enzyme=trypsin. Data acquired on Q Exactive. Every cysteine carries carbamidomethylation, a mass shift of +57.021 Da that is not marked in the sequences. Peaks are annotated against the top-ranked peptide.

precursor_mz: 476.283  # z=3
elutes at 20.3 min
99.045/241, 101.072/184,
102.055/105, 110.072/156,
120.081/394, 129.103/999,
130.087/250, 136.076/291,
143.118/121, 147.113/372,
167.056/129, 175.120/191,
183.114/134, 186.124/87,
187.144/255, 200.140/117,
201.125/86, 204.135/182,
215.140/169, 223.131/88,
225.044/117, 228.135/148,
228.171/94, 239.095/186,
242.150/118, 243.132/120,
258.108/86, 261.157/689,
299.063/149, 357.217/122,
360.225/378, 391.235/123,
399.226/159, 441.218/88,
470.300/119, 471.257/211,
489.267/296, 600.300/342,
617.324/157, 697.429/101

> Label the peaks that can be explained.
y1 147.113, y2 204.135, y3 261.157, y4 360.225, y5 489.267, y6 617.324, b2 228.171, b3 357.217, b4 470.300, b6 697.429, y1-H2O 129.103, y1-NH3 130.087, y2-H2O 186.124, y5-H2O 471.257, y6-NH3 600.300, immonium Q 101.072, immonium E 102.055

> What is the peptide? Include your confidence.
VKELINLQEVGGK (99%)

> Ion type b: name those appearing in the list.
b2, b3, b4 and b6.

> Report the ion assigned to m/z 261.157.
m/z 261.157 is assigned as y3, that is, the last 3 residues (GGK), charge 1+.

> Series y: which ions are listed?
y1, y2, y3, y4, y5 and y6.

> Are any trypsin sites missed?
1 missed, following K2.